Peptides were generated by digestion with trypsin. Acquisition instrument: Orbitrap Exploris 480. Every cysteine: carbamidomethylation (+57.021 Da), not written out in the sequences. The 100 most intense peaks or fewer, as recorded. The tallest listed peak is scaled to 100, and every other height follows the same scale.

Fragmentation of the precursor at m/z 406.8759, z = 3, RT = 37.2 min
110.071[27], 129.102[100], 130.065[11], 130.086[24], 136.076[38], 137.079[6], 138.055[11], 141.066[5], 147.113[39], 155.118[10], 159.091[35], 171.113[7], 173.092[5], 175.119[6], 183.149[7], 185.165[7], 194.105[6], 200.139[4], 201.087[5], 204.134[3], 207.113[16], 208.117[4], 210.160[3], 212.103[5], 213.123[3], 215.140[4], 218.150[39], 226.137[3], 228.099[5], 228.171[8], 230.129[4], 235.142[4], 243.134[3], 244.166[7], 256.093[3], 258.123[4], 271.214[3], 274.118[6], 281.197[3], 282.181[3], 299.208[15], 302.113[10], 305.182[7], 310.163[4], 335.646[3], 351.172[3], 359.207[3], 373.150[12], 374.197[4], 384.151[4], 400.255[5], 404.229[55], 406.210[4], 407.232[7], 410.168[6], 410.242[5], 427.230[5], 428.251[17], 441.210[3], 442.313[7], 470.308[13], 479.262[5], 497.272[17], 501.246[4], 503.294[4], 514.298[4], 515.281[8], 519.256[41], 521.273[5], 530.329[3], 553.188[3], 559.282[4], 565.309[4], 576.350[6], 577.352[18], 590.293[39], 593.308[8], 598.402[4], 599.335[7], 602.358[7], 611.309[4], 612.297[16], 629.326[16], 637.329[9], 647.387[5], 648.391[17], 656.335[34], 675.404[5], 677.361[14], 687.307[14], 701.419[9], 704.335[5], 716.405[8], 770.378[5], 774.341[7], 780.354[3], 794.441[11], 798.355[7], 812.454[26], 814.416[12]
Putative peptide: KVAESNADWAK 0.99
Elemental formula: C53H83N15O18 | Error: +1.5 ppm | Bonds covered: 9 of 10 | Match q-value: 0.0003 | Observed mass: 1217.606 Da
Peaks accounted for: 129.10 is y1-H2O, 130.09 is y1-NH3, 147.11 is y1, 159.09 is imm. W, 194.11 is y3-NH3++, 200.14 is y2-H2O, 210.16 is b2-H2O, 218.15 is y2, 228.17 is b2, 271.21 is a3, 281.20 is b3-H2O, 282.18 is b3-NH3, 299.21 is b3, 373.15 is internal ADW, 400.26 is a4, 404.23 is y3, 410.24 is b4-H2O, 428.25 is b4, 497.27 is b5-H2O, 501.25 is y4-H2O, 515.28 is b5, 519.26 is y4, 590.29 is y5, 611.31 is b6-H2O, 612.30 is b6-NH3, 629.33 is b6, 687.31 is y6-NH3, 704.34 is y6, 774.34 is y7-NH3, 798.36 is b8-NH3